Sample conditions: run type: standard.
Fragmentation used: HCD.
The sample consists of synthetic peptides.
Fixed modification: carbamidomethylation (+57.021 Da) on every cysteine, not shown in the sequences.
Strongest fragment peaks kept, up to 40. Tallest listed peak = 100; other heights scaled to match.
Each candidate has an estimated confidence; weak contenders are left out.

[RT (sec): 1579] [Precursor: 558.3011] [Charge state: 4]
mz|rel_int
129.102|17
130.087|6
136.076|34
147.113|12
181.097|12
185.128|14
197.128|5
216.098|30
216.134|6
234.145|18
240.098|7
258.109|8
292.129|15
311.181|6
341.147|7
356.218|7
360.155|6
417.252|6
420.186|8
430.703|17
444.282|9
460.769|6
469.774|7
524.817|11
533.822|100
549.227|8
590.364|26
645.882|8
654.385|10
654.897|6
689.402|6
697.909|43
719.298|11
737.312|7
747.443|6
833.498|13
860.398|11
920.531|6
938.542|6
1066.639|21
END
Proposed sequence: YQQETSVSQLPGRPKSPLSK (confidence 99%)
Error: -0.0 ppm | Backbone bonds with an ion: 10 of 19 | Measured neutral mass: 2229.175 Da | Residues the ladder does not order: Y1-Q2, T5-S6, S8-Q9, P11-S16, P17-L18
Peak identities:
129.102 y1-H2O
130.087 y1-NH3
136.076 imm. Y
147.113 y1
216.098 internal SQ
216.134 y2-H2O
234.145 y2
240.098 internal QE-H2O
258.109 internal QE
292.129 b2
311.181 internal PGR
356.218 y10^3
420.186 b3
444.282 y4
524.817 y10-H2O^2
533.822 y10^2
549.227 b4
590.364 y11^2
645.882 y12-NH3^2
689.402 y13-NH3^2
697.909 y13^2
719.298 b6-H2O
737.312 b6
747.443 y14^2
1066.639 y10